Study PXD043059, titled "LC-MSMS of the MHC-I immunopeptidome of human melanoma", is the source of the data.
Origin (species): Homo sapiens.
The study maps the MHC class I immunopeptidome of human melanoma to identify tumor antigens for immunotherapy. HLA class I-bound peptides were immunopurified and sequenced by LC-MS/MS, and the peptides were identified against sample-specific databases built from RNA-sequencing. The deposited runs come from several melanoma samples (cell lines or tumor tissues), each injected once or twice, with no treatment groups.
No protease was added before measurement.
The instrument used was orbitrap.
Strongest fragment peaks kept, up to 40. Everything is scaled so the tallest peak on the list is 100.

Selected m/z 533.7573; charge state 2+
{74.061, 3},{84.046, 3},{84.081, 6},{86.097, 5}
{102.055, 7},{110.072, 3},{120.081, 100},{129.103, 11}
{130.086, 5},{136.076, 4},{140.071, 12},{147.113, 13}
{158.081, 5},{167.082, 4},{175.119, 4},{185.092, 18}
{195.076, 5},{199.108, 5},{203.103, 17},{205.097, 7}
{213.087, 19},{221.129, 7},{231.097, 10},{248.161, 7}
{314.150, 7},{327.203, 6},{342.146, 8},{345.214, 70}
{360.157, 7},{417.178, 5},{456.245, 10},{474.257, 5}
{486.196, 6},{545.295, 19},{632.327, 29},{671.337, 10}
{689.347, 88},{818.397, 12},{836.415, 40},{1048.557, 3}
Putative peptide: ETFGSAEPTK
Certainty: 0.99
Runners-up: none in contention
Molecular formula: C46H71N11O18
Theoretical neutral mass: 1065.4979 Da
Matched intensity: 83%
Backbone bonds with an ion: 8 of 9
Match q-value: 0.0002
Taxon: Homo sapiens
Measured neutral mass: 1065.500 Da
Stretches of unproven order: E1-T2
Assigned peaks:
{74.061, 3} (imm(T)),{84.046, 3} (imm(E-H2O)),{84.081, 6} (imm(K-NH3)),{86.097, 5} (?)
{102.055, 7} (a1),{110.072, 3} (?),{120.081, 100} (imm(F)),{129.103, 11} (y1-H2O)
{130.086, 5} (y1-NH3),{136.076, 4} (?),{140.071, 12} (?),{147.113, 13} (y1)
{158.081, 5} (?),{167.082, 4} (?),{175.119, 4} (?),{185.092, 18} (?)
{195.076, 5} (?),{199.108, 5} (int. PT),{203.103, 17} (a2),{205.097, 7} (int. FG)
{213.087, 19} (b2-H2O),{221.129, 7} (?),{231.097, 10} (b2),{248.161, 7} (y2)
{314.150, 7} (?),{327.203, 6} (y3-H2O),{342.146, 8} (?),{345.214, 70} (y3)
{360.157, 7} (b3-H2O),{417.178, 5} (b4-H2O),{456.245, 10} (y4-H2O),{474.257, 5} (y4)
{486.196, 6} (?),{545.295, 19} (y5),{632.327, 29} (y6),{671.337, 10} (y7-H2O)
{689.347, 88} (y7),{818.397, 12} (?),{836.415, 40} (y8),{1048.557, 3} (?)